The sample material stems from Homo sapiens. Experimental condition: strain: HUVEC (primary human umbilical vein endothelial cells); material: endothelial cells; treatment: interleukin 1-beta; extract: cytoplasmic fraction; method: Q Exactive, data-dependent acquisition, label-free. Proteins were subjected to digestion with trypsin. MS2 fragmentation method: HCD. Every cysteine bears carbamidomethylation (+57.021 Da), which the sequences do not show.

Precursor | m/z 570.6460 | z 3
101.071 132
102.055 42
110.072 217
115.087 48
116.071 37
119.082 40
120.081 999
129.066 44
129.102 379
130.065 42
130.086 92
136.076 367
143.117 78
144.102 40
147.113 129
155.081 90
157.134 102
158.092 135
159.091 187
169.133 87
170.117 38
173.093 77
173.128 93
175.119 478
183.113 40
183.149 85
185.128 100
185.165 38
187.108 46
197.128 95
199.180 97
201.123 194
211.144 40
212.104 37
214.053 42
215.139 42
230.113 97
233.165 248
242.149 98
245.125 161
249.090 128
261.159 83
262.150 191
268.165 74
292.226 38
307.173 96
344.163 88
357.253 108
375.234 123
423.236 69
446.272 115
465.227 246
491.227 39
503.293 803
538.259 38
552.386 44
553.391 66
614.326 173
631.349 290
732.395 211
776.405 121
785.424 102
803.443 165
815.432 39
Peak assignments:
m/z 101.071: imm(Q)
m/z 120.081: imm(F)
m/z 129.066: internal GA
m/z 155.081: internal TA-H2O
m/z 157.134: internal AI-CO
m/z 158.092: y1-NH3
m/z 173.093: internal TA
m/z 173.128: internal IS-CO
m/z 175.119: y1
m/z 183.113: internal IS-H2O
m/z 185.128: internal AI
m/z 197.128: internal LT-H2O
m/z 201.123: internal IS
m/z 212.104: internal TQ-H2O
m/z 215.139: internal LT
m/z 230.113: internal TQ
m/z 233.165: a2
m/z 242.149: internal GAI
m/z 245.125: y2-NH3
m/z 249.090: internal TM[Oxidation]
m/z 261.159: b2
m/z 262.150: y2
m/z 307.173: y6-H2O++
m/z 375.234: y3
m/z 446.272: y4
m/z 491.227: b4-H2O
m/z 503.293: y5
m/z 614.326: y6-NH3
m/z 631.349: y6
m/z 732.395: y7
m/z 776.405: b7-H2O
m/z 785.424: y8-H2O
m/z 803.443: y8
Shortlist:
#1 FLTM[Oxidation]LTAIATQGAISR [99%]
Mods: oxidation on M4; Precursor error: -1.2 ppm; Bond coverage: 9 of 15; Protein match: Neuropilin-2 (NRP2, O60462); Position in protein: 335-350; Species: Homo sapiens; Neutral mass: 1708.916 Da